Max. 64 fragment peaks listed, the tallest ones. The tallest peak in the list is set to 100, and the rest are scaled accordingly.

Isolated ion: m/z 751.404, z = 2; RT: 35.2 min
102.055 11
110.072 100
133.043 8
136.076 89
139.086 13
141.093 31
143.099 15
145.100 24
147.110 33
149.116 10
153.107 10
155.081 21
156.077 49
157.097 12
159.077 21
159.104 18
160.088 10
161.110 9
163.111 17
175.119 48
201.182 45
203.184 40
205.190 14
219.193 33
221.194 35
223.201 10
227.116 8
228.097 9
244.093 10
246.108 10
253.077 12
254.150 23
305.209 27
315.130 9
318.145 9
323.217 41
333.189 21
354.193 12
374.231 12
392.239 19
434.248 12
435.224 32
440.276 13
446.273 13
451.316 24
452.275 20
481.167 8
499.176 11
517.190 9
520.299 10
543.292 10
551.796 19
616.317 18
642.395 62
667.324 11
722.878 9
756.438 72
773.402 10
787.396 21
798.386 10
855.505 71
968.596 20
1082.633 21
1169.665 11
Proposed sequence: TGSSSNLVNPVLSAR
Confidence in the match: tentative, 50%
Not ruled out: TGSSSNIVNPVLSAR [tentative, 50%]
The I/L forms fit the peaks equally well.
Observed mass: 1500.793 Da
Annotated peaks (top candidate):
y1: 175.119
y3: 333.189
y4: 446.273
y6: 642.395
y7: 756.438
y8: 855.505
y9: 968.596
y10: 1082.633
y11: 1169.665
b2: 159.077
b3: 246.108
b3-H2O: 228.097
b4-H2O: 315.130
b6-NH3: 517.190

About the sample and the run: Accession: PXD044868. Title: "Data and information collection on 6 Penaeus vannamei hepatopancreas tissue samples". The sample was prepared from Penaeus vannamei. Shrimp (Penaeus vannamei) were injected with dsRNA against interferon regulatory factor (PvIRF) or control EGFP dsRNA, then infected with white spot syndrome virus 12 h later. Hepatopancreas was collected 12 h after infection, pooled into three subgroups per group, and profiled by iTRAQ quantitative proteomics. Experimental condition: material: hepatopancreas; treatment: white spot syndrome virus infection; time: 12 h post infection. Cleavage enzyme: trypsin. Instrument used: Q Exactive HF.